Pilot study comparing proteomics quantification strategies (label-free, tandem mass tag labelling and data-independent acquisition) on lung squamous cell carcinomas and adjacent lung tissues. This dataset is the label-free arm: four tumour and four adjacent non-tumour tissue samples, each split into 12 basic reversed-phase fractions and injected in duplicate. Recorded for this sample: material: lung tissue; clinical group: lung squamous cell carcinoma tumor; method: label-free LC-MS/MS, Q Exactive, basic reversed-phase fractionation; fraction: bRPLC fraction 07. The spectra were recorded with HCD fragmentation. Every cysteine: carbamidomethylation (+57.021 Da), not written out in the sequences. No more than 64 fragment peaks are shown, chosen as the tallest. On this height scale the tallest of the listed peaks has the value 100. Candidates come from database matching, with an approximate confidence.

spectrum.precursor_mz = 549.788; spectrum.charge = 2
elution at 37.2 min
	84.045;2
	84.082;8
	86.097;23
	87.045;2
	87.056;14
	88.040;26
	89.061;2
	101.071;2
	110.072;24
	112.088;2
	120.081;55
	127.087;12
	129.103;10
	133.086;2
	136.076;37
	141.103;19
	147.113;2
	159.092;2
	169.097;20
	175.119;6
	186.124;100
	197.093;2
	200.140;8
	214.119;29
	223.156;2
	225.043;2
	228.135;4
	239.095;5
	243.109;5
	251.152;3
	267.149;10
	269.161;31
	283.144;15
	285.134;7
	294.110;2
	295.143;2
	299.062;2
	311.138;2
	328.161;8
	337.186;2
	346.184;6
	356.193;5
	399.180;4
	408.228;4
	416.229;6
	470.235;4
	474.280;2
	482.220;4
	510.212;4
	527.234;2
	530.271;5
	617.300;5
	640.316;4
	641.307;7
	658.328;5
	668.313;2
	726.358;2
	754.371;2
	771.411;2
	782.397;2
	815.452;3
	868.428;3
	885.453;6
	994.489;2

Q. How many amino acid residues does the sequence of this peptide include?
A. It contains 9 residues.

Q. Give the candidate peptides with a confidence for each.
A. {"NVNIQNFHI": "99%"}

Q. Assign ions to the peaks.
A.
- y2, 269.161
- y3, 416.229
- y4, 530.271
- y5, 658.328
- y6, 771.411
- y7, 885.453
- b2, 214.119
- b3, 328.161
- y2-H2O, 251.152
- y5-NH3, 641.307
- y7-NH3, 868.428
- b2-NH3, 197.093
- b3-NH3, 311.138
- a1, 87.056
- a2, 186.124
- internal NI-CO, 200.140
- internal NI, 228.135
- internal QN, 243.109
- internal FH, 285.134
- internal NIQ, 356.193
- internal NFH, 399.180
- internal NIQN, 470.235
- internal QNFH, 527.234
- imm. Q-NH3, 84.045
- imm. L/I, 86.097
- imm. Q, 101.071
- imm. H, 110.072
- imm. F, 120.081